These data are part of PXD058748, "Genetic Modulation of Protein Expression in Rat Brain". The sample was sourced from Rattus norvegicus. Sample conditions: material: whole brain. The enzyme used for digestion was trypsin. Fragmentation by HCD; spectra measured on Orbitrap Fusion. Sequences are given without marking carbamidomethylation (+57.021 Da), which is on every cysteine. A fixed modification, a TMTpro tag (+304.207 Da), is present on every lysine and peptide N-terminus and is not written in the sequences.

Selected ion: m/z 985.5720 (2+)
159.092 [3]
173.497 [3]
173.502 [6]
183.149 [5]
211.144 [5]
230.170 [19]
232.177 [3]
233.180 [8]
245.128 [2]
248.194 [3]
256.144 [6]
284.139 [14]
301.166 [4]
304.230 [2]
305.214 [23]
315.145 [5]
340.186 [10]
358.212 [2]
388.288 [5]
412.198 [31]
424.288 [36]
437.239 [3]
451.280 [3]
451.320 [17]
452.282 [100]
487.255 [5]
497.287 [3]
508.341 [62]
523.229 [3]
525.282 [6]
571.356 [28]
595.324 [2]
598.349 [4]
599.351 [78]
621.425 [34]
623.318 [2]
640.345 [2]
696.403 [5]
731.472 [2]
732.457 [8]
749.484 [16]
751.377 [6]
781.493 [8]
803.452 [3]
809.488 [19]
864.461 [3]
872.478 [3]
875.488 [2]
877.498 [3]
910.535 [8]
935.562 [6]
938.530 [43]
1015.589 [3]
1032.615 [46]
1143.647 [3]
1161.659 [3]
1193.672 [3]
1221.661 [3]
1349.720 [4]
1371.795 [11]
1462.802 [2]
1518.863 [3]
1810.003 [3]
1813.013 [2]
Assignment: FFPLEPWQIGK
Confidence: confident
Could also be: none close
PTMs: only the fixed ones
Chemical formula: C85[13C]14H146N16[15N]4O21
Theoretical neutral mass: 1969.1323 Da
Precursor error: -1.4 ppm
Bond coverage: 10 of 10
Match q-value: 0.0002
Protein's organism: Rattus norvegicus
Order not fixed by the main ion series: none
Interpreted peaks:
451.320	y_1
508.341	y_2
621.425	y_3
749.484	y_4
935.562	y_5
1032.615	y_6
1161.659	y_7
1371.795	y_9
1518.863	y_10
452.282	b_1
599.351	b_2
696.403	b_3
809.488	b_4
938.530	b_5
1221.661	b_7
1349.720	b_8
1462.802	b_9
731.472	y_4-H2O
732.457	y_4-NH3
1015.589	y_6-NH3
1143.647	y_7-H2O
424.288	a_1
571.356	a_2
781.493	a_4
910.535	a_5
1193.672	a_7
183.149	PL-CO internal
211.144	PL internal
245.128	FP internal
256.144	PW-CO internal
284.139	PW internal
315.145	WQ internal
340.186	PLE internal
358.212	FPL internal
412.198	PWQ internal
437.239	PLEP internal
487.255	FPLE internal
525.282	PWQI internal
623.318	PLEPW internal
751.377	PLEPWQ internal
159.092	Imm-W
305.214	tag ion